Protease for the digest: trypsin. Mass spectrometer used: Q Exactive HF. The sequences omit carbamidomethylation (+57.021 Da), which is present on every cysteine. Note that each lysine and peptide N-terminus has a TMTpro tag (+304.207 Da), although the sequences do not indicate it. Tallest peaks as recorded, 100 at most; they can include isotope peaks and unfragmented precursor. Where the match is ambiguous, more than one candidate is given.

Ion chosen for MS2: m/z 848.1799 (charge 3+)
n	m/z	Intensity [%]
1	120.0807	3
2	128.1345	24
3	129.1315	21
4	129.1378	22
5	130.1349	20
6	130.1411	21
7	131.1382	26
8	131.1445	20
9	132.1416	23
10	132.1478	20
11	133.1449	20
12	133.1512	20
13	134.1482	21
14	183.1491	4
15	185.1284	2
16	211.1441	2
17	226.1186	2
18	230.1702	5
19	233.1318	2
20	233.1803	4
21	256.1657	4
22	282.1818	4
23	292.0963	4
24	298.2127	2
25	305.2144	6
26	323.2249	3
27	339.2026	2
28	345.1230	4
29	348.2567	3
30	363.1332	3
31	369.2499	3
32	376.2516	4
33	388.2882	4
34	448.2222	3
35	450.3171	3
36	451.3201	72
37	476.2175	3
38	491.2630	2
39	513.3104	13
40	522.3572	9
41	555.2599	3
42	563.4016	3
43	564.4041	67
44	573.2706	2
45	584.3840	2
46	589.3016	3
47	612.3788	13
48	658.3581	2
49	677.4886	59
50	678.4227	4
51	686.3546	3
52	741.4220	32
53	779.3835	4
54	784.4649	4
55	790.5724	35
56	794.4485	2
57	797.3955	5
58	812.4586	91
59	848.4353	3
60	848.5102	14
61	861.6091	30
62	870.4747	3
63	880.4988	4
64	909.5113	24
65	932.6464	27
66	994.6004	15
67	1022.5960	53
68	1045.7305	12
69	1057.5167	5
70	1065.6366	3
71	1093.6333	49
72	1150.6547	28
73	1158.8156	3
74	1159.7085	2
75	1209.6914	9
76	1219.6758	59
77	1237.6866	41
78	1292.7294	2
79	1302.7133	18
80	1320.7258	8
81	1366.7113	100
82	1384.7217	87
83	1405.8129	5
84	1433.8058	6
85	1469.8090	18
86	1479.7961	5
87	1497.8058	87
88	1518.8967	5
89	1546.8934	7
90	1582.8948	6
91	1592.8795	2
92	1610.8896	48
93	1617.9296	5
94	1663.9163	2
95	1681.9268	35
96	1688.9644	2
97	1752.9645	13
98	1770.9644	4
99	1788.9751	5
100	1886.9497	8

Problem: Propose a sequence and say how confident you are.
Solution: AHVEAPIAGSM[Oxidation]ILAAILLK
Confidence: very strong, 99%

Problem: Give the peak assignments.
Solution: 128.1345 is tag reporter; 129.1315 is tag reporter; 129.1378 is tag reporter; 130.1349 is tag reporter; 130.1411 is tag reporter; 131.1382 is tag reporter; 131.1445 is tag reporter; 132.1416 is tag reporter; 132.1478 is tag reporter; 133.1449 is tag reporter; 133.1512 is tag reporter; 134.1482 is tag reporter; 183.1491 is int PI-CO; 185.1284 is int IA; 211.1441 is int PI; 256.1657 is int LAA; 282.1818 is int API; 292.0963 is int GSM[Oxidation]; 298.2127 is int ILA; 305.2144 is intact tag; 339.2026 is int PIAG; 348.2567 is a1; 363.1332 is int AGSM[Oxidation]; 369.2499 is int ILAA; 376.2516 is b1; 451.3201 is y1; 513.3104 is b2; 564.4041 is y2; 573.2706 is int PIAGSM[Oxidation]; 584.3840 is a3; 612.3788 is b3; 677.4886 is y3; 741.4220 is b4; 784.4649 is a5; 790.5724 is y4; 794.4485 is b5-H2O; 812.4586 is b5; 861.6091 is y5; 909.5113 is b6; 932.6464 is y6; 994.6004 is a7; 1022.5960 is b7; 1045.7305 is y7; 1065.6366 is a8; 1093.6333 is b8; 1150.6547 is b9; 1158.8156 is y8; 1209.6914 is a10; 1219.6758 is b10-H2O; 1237.6866 is b10; 1320.7258 is b11-CH4SO; 1366.7113 is b11-H2O; 1384.7217 is b11; 1433.8058 is b12-CH4SO; 1469.8090 is a12; 1479.7961 is b12-H2O; 1497.8058 is b12; 1546.8934 is b13-CH4SO; 1582.8948 is a13; 1592.8795 is b13-H2O; 1610.8896 is b13; 1617.9296 is b14-CH4SO; 1663.9163 is b14-H2O; 1681.9268 is b14; 1688.9644 is b15-CH4SO; 1752.9645 is b15

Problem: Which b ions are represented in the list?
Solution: b1, b2, b3, b4, b5, b6, b7, b8, b9, b10, b11, b12, b13, b14 and b15.

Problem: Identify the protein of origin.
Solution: NADH-ubiquinone oxidoreductase chain 4 (Mt-nd4, P05508), residues 219 to 237; number of other genes with the same peptide: 2.

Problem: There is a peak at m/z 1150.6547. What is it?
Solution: The peak at m/z 1150.6547 comes from b9, that is, the first 9 residues (AHVEAPIAG), charge 1+.

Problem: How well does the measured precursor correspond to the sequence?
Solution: The calculated m/z comes out at 848.1811, for an error of -1.4 ppm.